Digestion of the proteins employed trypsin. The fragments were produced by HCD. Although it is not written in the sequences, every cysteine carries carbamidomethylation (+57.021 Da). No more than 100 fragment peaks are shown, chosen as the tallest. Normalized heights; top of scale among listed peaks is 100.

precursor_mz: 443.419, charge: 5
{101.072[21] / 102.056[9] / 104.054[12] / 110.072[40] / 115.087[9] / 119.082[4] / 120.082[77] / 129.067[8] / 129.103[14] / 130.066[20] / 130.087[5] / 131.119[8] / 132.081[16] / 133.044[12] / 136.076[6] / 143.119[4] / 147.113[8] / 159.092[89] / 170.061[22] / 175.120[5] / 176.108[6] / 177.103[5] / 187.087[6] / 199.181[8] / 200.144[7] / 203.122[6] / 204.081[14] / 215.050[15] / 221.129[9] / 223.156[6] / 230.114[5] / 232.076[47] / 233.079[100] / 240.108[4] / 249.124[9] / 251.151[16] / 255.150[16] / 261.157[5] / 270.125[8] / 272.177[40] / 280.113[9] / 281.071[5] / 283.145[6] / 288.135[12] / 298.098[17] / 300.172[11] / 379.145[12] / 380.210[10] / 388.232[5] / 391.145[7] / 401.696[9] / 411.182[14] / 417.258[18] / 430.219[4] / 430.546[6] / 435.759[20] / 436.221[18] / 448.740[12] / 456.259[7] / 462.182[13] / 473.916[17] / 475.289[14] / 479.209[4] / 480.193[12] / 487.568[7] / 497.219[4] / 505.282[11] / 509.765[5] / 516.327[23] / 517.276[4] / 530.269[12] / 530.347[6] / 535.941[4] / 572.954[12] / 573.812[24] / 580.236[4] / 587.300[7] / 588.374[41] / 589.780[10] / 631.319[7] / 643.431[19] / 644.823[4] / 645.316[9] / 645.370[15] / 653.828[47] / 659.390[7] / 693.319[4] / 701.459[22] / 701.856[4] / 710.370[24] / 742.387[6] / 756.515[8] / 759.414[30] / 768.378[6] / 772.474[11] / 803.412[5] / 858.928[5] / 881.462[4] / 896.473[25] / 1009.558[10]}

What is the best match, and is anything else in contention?
ACFTQWLCHLHNEVNRK
Posterior probability: 99%

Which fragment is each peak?
101.072 immonium Q; 102.056 immonium E; 110.072 immonium H; 120.082 immonium F; 129.103 y1-H2O; 130.087 y1-NH3; 133.044 immonium C(cam); 147.113 y1; 159.092 immonium W; 204.081 a2; 221.129 int FT-CO; 223.156 int HL-CO; 230.114 int TQ; 232.076 b2; 249.124 int FT; 251.151 int HL; 272.177 int WL-CO; 298.098 int CH; 300.172 int WL; 379.145 b3; 380.210 y6^2; 411.182 int LCH; 417.258 y3; 436.221 y10^3; 448.740 y7^2; 462.182 b4-H2O; 473.916 y11^3; 480.193 b4; 505.282 y8^2; 516.327 y4; 535.941 y12^3; 573.812 y9^2; 644.823 y10-H2O^2; 645.316 y10-NH3^2; 645.370 y5; 653.828 y10^2; 701.856 y11-NH3^2; 710.370 y11^2; 742.387 y6-NH3; 759.414 y6; 803.412 y12^2; 858.928 y13-NH3^2; 896.473 y7; 1009.558 y8

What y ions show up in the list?
y1, y3, y4, y5, y6, y7, y8, y9, y10, y11 and y12.

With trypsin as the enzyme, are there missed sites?
1 missed, following R16.